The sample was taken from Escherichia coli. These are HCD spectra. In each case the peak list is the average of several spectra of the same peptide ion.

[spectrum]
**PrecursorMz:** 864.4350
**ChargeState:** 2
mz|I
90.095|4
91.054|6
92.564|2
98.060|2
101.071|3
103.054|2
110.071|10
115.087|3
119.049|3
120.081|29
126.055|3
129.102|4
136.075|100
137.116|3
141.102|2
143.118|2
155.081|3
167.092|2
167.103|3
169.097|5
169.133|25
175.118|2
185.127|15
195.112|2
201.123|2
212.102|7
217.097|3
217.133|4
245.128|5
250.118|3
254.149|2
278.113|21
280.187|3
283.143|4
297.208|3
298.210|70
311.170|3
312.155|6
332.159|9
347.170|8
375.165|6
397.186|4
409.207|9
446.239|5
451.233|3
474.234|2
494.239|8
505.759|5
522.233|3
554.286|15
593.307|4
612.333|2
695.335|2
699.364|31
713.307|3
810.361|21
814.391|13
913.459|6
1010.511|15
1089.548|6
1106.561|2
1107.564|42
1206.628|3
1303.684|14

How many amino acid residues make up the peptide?
16 residues long.

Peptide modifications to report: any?
Yes, list a heavy SILAC label on R16.

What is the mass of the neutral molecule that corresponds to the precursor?
1726.855 Da, where the mass equals 2 times (m/z − 1.00728).

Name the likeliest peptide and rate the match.
GGYFPVPPVDSAQDIR(+10.01) [high, 99%]

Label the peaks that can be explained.
m/z 101.071: imm(Q)
m/z 120.081: imm(F)
m/z 136.075: imm(Y)
m/z 185.127: y1+
m/z 195.112: int PP
m/z 217.133: int FP-CO
m/z 245.128: int FP
m/z 250.118: a3+
m/z 278.113: b3+
m/z 298.210: y2+
m/z 312.155: int PVD
m/z 409.207: int PPVD
m/z 494.239: a5+
m/z 505.759: y9++
m/z 522.233: b5+
m/z 554.286: y10++
m/z 612.333: y5+
m/z 699.364: y6+
m/z 814.391: y7+
m/z 913.459: y8+
m/z 1010.511: y9+
m/z 1089.548: y10-H2O+
m/z 1107.564: y10+
m/z 1206.628: y11+
m/z 1303.684: y12+